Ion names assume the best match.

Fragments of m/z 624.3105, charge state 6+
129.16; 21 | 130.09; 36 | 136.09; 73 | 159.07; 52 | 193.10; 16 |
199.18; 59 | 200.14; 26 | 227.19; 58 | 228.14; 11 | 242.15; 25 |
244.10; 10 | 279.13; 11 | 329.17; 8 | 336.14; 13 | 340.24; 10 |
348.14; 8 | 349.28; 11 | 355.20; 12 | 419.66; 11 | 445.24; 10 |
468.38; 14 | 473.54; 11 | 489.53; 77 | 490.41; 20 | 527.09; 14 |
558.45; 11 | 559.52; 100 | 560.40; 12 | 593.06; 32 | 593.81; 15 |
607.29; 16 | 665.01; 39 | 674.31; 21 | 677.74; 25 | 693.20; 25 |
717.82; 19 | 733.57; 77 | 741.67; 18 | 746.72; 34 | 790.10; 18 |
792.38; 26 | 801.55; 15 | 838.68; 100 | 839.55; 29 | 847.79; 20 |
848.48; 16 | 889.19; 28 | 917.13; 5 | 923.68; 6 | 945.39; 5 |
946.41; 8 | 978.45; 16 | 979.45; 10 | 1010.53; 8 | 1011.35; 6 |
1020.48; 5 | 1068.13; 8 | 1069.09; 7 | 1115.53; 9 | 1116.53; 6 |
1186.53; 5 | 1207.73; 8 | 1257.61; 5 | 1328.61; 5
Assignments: immonium Y (136.09), immonium W (159.07), a2+ (199.18), b2+ (227.19), b3+ (340.24), y3+ (349.28), b4+ (468.38), y9++ (558.45), y16+++ (593.06), y10++ (593.81), y5+ (607.29), b12++ or y12++ (665.01), y18+++ (674.31), y13++ (733.57), y14++ (790.10), y7+ (792.38), y15++ (838.68), y22+++ (847.79), y16++ (889.19), y24+++ (923.68), y8+ (978.45), y8+ 13C (979.45), y18++ (1010.53), y19++ (1068.13), y9+ (1115.53), y9+ 13C (1116.53), y10+ (1186.53), y11+ (1257.61)
First choice: LLIQAGYDVNIKDYDGWTPLHAAAHWGKEEACR
Confidence in the match: 0.99
Monoisotopic mass: 3739.8205 Da | Precursor mass error: -0.3 ppm | Explained intensity: 52% | Bond coverage: 18 of 32 | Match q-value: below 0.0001 | Protein: Protein phosphatase 1 regulatory subunit 12A (Ppp1r12a, Q9DBR7) | Protein positions: 217-249 | Taxon: Mus musculus | Residues the ladder does not order: A5-V9, N10-I11, K12-Y14, G16-W17, H21-A22, G27-K28, A31-R33

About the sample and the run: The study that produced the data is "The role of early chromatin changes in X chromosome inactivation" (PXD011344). The sample material stems from Mus musculus. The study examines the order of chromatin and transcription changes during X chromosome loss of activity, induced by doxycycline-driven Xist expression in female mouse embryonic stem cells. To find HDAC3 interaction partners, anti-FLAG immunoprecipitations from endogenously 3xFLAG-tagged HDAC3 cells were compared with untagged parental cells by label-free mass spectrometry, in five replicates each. Conditions of this sample: strain: TX1072 female embryonic stem cell line or derived clone; material: embryonic stem cell nuclear extract; extract: anti-FLAG immunoprecipitation, on-bead digest. Proteins were subjected to digestion with trypsin. Fragmentation was carried out by HCD, with Orbitrap Fusion as the instrument. Fragments were measured at unit resolution, so match them within 0.5 m/z.